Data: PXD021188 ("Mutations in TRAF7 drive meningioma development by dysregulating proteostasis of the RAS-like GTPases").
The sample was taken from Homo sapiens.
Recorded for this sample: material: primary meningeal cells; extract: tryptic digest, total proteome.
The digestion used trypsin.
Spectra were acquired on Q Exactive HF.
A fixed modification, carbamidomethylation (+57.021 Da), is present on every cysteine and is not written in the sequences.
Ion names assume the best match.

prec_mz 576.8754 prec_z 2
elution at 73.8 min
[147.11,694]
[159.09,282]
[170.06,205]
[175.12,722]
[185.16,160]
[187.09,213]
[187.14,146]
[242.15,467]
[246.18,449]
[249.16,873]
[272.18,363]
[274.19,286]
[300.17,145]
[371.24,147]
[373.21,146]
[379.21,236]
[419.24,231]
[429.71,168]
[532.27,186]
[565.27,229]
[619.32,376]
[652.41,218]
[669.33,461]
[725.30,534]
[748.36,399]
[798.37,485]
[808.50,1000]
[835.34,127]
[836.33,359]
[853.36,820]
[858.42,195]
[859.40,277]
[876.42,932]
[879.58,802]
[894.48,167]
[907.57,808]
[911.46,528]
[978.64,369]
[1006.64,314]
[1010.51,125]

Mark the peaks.
147.11 -> y1; 187.14 -> a2; 246.18 -> y2; 371.24 -> b3; 652.41 -> b6; 808.50 -> b8; 879.58 -> a9; 907.57 -> b9; 978.64 -> a10; 1006.64 -> b10

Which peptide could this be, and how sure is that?
TLRPALVGVVK
Confidence in the match: 0.99

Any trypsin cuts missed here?
No missed sites.

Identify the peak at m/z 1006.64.
At m/z 1006.64: b10, corresponding to the first 10 residues (TLRPALVGVV), charge 1+.

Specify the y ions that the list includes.
y1 and y2.